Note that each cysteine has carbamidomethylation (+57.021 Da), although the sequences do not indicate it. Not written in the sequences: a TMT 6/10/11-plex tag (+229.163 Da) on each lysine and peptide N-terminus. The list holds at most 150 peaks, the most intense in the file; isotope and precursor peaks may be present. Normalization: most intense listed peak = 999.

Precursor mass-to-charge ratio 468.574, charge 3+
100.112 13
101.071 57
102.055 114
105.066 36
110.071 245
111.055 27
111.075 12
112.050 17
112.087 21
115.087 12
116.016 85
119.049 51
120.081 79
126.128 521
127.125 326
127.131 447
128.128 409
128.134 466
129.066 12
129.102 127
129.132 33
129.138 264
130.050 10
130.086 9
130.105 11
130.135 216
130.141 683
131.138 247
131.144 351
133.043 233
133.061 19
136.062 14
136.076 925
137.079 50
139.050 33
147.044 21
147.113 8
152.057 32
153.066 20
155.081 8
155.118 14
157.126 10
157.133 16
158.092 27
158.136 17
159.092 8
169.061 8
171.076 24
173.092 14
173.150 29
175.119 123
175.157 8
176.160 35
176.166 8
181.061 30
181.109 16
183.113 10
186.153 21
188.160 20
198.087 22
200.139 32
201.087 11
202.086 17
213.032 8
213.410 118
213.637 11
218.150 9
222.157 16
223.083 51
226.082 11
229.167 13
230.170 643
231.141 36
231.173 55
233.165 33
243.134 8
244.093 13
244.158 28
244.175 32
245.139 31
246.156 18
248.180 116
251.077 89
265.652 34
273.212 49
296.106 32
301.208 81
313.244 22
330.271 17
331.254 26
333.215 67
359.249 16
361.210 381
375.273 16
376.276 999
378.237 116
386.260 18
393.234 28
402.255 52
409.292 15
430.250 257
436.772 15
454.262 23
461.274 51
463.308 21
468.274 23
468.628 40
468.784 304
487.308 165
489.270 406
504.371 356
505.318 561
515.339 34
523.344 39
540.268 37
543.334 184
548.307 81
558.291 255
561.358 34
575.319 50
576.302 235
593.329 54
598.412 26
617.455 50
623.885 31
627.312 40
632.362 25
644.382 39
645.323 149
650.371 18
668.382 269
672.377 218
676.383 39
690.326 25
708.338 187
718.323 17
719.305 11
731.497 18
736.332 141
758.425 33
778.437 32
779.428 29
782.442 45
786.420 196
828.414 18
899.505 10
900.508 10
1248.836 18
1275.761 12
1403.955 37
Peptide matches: {"MQSCYEK": "99%"}
Mods: only the fixed ones; Formula: C54[13C]8H100N12[15N]2O18S2; Calculated monoisotopic mass: 1402.6991 Da; Intensity explained: 66%; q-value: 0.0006; From protein: Protein Niban 2 (NIBAN2, Q96TA1); Species: Homo sapiens; Precursor neutral mass: 1402.700 Da; Order taken from the database: none
What each peak is: 376.276 [y1]; 505.318 [y2]; 668.382 [y3]; 828.414 [y4]; 361.210 [b1]; 489.270 [b2]; 576.302 [b3]; 736.332 [b4]; 359.249 [y1-NH3]; 487.308 [y2-H2O]; 244.158 [y2-H2O++]; 650.371 [y3-H2O]; 558.291 [b3-H2O]; 718.323 [b4-H2O]; 719.305 [b4-NH3]; 333.215 [a1]; 461.274 [a2]; 548.307 [a3]; 708.338 [a4]; 101.071 [immonium Q]; 102.055 [immonium E]; 133.043 [immonium C(cam)]; 136.076 [immonium Y]; 230.170 [intact tag]; 126.128 [reporter]; 127.125 [reporter]; 127.131 [reporter]; 128.128 [reporter]; 128.134 [reporter]; 129.132 [reporter]; 129.138 [reporter]; 130.135 [reporter]; 130.141 [reporter]; 131.138 [reporter]; 131.144 [reporter]; 137.079 [immonium Y iso1]; 231.173 [intact tag iso1]

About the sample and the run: The sample is from Homo sapiens. Proteolytic enzyme: trypsin. MS instrument: Q Exactive HF-X. The peak lists were processed by MaxQuant, which moves fragments of known charge to their 1+ m/z.